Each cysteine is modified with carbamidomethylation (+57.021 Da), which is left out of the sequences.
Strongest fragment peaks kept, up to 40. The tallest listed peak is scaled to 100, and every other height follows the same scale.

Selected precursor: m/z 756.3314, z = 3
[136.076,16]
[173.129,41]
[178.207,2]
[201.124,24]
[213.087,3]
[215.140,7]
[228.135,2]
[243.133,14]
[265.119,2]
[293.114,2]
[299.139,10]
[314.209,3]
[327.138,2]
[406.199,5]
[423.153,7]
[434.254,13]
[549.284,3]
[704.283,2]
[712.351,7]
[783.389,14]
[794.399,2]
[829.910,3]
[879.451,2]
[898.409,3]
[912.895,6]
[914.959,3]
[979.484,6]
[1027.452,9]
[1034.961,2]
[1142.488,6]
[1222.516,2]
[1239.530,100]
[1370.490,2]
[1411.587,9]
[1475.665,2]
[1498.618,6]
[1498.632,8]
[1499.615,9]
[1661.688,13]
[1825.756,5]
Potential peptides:
1. TVLEYYSGDPDEDAYDMRK (prob. 0.99)
Calculated monoisotopic mass: 2265.9736 Da | Precursor mass error: -0.5 ppm | Share of listed intensity explained: 89% | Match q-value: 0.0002
What each peak is: 136.076 = Y immonium, 173.129 = a2, 201.124 = b2, 213.087 = internal DP, 215.140 = internal LE-CO, 243.133 = internal LE, 265.119 = internal EY-CO, 293.114 = internal EY, 299.139 = internal YY-CO, 314.209 = b3, 327.138 = internal YY, 406.199 = internal LEY, 423.153 = internal YSGD, 434.254 = y3, 549.284 = y4, 712.351 = y5, 783.389 = y6, 898.409 = y7, 912.895 = y15++, 1027.452 = y8, 1142.488 = y9, 1222.516 = b11-H2O, 1239.530 = y10, 1411.587 = y12, 1498.618 = y13, 1499.615 = y13 isotope, 1661.688 = y14

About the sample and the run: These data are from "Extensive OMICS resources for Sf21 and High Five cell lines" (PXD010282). Organisms in this study: Spodoptera frugiperda and Trichoplusia ni. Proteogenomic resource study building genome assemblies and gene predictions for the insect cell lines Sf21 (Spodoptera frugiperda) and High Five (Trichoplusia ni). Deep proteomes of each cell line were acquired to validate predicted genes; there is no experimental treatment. Conditions of this sample: strain: High Five; material: cells; extract: tryptic peptides, high pH reversed-phase prefractionated; method: MaxQuant Andromeda peak list, HCD FTMS. Digestion was done with trypsin. Where isotope peaks gave a fragment's charge, it was converted to its singly charged m/z.